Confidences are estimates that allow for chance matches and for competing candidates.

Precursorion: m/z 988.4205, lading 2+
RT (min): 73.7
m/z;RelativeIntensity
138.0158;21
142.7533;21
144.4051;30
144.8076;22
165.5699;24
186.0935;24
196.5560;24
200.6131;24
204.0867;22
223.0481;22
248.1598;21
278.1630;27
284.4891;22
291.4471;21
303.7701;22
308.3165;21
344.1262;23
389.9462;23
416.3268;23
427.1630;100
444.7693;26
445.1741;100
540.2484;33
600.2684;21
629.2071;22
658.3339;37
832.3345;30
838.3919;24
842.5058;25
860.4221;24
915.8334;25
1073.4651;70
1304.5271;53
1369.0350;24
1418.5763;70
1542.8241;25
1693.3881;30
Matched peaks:
ion	m/z
b4-H2O	427.1630
b4	445.1741
y12	1418.5763
y9	1073.4651
y11	1304.5271
y5	658.3339
b5-H2O	540.2484
b7	832.3345
b3	344.1262
y2	248.1598
Peptide candidates:
#1 C(pyrocam)SLTLNC(cam)AGNEDHC(cam)ITK, likely, 70%
Precursor neutral mass: 1974.826 Da

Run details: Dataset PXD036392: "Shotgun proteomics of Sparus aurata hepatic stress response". Organism(s): Sparus aurata. Experimental condition: material: liver; trial: hypoxia; time: 48 h. Peptides were generated by digestion with trypsin. Analysis was carried out on Q Exactive.